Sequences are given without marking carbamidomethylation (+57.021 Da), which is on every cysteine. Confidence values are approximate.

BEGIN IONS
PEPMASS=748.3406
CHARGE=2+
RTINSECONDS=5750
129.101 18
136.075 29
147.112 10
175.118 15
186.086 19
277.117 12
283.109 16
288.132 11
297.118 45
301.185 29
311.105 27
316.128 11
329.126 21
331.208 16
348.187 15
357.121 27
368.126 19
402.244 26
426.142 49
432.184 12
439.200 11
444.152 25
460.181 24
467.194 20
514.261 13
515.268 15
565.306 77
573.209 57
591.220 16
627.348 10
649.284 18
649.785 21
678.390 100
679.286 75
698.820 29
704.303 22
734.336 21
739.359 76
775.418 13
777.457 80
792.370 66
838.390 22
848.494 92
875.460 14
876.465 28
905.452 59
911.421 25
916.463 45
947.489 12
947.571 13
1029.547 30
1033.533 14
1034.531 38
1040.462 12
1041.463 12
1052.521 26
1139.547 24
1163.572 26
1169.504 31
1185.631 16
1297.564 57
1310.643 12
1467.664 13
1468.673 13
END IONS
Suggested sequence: CN[Ammonia-loss]VSFLLSEDGSGK (fair)
Observed mass: 1494.667 Da
Peak assignments: 129.101 (y1-H2O), 147.112 (y1), 329.126 (a3), 348.187 (y4), 357.121 (b3), 426.142 (b4-H2O), 444.152 (b4), 573.209 (b5-H2O), 591.220 (b5), 679.286 (y7), 704.303 (b6), 792.370 (y8), 905.452 (y9), 1052.521 (y10), 1139.547 (y11)

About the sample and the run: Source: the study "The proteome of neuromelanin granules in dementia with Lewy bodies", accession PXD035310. Taxonomy: Homo sapiens. The protease used was trypsin. Spectra were acquired by HCD fragmentation; the instrument was Orbitrap Fusion Lumos.